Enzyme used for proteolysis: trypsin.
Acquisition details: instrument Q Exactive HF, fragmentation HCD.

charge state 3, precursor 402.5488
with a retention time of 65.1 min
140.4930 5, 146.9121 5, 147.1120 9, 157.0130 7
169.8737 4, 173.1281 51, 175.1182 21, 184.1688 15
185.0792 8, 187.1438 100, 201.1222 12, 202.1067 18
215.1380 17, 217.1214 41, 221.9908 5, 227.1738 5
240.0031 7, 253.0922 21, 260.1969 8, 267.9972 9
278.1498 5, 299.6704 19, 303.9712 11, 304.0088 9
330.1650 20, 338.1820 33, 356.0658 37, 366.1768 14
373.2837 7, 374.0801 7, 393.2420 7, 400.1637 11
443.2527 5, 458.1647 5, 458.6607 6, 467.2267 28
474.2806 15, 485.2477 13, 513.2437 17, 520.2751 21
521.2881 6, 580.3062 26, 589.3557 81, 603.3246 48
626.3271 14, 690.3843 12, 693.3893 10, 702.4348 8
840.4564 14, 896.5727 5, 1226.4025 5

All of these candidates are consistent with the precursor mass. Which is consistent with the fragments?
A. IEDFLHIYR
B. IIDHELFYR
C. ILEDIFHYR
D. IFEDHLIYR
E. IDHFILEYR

(E)

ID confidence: 99%
Peak assignments:
- y1, 175.12
- a2, 201.12
- y2, 338.18
- b3, 366.18
- y3, 467.23
- a4, 485.25
- b4, 513.24
- y4, 580.31
- b5, 626.33
- y5, 693.39
- y6, 840.46